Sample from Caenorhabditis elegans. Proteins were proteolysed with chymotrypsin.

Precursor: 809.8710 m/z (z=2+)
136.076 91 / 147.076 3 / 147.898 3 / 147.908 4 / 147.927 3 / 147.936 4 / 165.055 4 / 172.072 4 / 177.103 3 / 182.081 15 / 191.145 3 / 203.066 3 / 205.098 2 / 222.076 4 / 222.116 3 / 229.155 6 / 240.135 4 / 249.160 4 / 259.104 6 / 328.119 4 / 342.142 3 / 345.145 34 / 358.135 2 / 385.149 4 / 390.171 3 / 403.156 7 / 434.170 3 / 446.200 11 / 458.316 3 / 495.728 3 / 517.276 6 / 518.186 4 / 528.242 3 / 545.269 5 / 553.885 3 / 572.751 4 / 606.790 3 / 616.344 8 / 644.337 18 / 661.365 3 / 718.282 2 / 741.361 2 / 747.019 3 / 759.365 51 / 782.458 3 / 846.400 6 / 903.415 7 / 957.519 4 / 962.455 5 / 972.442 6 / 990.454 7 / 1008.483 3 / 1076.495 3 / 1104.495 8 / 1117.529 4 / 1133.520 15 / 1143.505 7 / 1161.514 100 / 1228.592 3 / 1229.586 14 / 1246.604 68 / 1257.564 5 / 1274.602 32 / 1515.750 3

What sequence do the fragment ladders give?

Converting the precursor at m/z 809.8710 (2+) to neutral mass gives 1617.727 Da.

From the N-terminus, the b series, with one proton (1.007) as its origin:
b? 446.200: +445.193 = residues left unassigned
b? 545.269: +99.069 = V
b? 644.337: +99.068 = V
b? 759.365: +115.028 = D
b? 846.400: +87.035 = S
b? 903.415: +57.015 = G
b? 990.454: +87.039 = S
b? 1104.495: +114.041 = N
b? 1161.514: +57.019 = G
b? 1274.602: +113.088 = L/I
What is left from the last b ion to MH+ less water: 326.12 = perhaps Y + Y

Partial sequence: (445.193 Da)VVDSGSNGL(326.12 Da). Mass does not tell L from I, so L stands for either.

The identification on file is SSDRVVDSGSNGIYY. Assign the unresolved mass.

445.193 Da is SSDR, whose residues add up to 445.192.
326.12 Da is YY, whose residues add up to 326.127.
The whole peptide comes to 1617.727 Da, against 1617.727 measured.

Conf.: 99%
Interpreted peaks:
  182.081 y1+
  345.145 y2+
  446.200 b4+
  545.269 b5+
  644.337 b6+
  759.365 b7+
  846.400 b8+
  903.415 b9+
  990.454 b10+
  495.728 b10++
  1104.495 b11+
  1161.514 b12+
  1274.602 b13+
  528.242 b5-NH3+
  741.361 b7-H2O+
  972.442 b10-H2O+
  1143.505 b12-H2O+
  572.751 b12-NH3++
  1257.564 b13-NH3+
  147.076 a2+
  517.276 a5+
  616.344 a6+
  962.455 a10+
  1076.495 a11+
  1133.520 a12+
  1246.604 a13+
  172.072 NG internal
  203.066 SD internal
  259.104 GSN internal
  136.076 immonium Y